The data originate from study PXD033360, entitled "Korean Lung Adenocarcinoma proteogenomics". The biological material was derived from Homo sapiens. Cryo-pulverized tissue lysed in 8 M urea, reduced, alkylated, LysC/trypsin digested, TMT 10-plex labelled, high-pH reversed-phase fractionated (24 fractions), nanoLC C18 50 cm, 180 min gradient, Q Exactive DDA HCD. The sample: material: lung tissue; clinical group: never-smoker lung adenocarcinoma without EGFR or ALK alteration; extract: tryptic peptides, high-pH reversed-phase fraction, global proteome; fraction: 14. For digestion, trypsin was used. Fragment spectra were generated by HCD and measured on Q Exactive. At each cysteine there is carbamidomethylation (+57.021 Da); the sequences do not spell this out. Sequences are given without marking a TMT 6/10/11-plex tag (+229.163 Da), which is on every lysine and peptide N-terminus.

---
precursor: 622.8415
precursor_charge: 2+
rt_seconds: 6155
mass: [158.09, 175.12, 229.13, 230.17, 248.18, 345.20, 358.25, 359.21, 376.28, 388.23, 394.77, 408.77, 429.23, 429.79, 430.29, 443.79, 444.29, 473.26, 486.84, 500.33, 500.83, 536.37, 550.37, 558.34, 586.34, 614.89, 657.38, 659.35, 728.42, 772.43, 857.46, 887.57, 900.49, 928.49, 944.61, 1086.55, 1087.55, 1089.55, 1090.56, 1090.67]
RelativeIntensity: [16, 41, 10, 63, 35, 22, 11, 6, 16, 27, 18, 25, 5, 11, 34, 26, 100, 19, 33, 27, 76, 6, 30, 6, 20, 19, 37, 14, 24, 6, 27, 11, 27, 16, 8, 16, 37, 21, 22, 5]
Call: DQLAAEAAAR
Confidence: 0.99
Modified residues: only the fixed ones | Molecular formula: C49[13C]4H90N15[15N]O18 | Error: -3.1 ppm | Explained intensity: 39% | Cleavages seen: 8 of 9 | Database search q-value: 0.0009 | Protein's organism: Homo sapiens
Labelled peaks:
| m/z | ion |
|---|---|
| 230.17 | tag ion |
| 175.12 | y1 |
| 657.38 | b4 |
| 900.49 | y9 |
| 388.23 | y4 |
| 857.46 | b6 |
| 728.42 | b5 |
| 345.20 | b1 |
| 586.34 | b3 |
| 473.26 | b2 |
| 928.49 | b7 |
| 158.09 | y1-NH3 |
| 659.35 | y7 |
| 229.13 | y2-NH3 |
| 558.34 | a3 |
| 772.43 | y8 |